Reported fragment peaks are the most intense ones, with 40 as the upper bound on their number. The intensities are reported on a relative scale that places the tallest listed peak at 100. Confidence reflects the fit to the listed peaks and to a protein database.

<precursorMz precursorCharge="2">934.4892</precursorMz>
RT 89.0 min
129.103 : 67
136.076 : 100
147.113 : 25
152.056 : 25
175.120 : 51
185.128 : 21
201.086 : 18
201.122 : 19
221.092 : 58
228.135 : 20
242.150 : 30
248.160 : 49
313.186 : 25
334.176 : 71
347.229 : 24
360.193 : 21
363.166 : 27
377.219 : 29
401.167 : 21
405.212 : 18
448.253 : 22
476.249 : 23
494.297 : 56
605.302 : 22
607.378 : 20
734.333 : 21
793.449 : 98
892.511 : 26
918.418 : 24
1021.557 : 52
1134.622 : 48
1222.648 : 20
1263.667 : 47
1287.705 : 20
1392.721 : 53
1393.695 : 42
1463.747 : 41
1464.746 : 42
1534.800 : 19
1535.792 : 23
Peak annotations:
ion	m/z
y1	147.113
y2	248.160
y3	347.229
y4	494.297
y5	607.378
y7	793.449
y8	892.511
y9	1021.557
y11	1263.667
y12	1392.721
y13	1463.747
y14	1534.800
b2	221.092
b3	334.176
b4	405.212
b5	476.249
b7	734.333
y1-H2O	129.103
a4	377.219
a5	448.253
int(LA)	185.128
int(AE)	201.086
int(VT)	201.122
int(GLA)	242.150
int(GLAA)	313.186
int(AAEE)	401.167
Y immonium	136.076
y13 isotope	1464.746
y14 isotope	1535.792
Putative peptide: YGLAAEELEVGEIFVTK 99%
Molecular formula: C86H134N18O28; Calculated monoisotopic mass: 1866.9615 Da; Mass error: +1.3 ppm; Explained intensity: 78%; Bond coverage: 14 of 16; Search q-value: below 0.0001; Taxon: Ectocarpus siliculosus; Neutral mass: 1866.964 Da; Stretches of unproven order: Y1-G2, G11-E12

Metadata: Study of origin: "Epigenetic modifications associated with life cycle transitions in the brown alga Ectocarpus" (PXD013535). The sample was sourced from Ectocarpus siliculosus. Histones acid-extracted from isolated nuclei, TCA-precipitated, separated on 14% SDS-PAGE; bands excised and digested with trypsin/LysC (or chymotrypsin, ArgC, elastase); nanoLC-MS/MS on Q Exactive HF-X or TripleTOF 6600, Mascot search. Sample conditions: strain: Ec32; material: histones from isolated nuclei; extract: acid-extracted histones, SDS-PAGE gel band, protease digest. The peptides result from digestion with trypsin. Note that the data were acquired on Q Exactive HF-X with HCD fragmentation.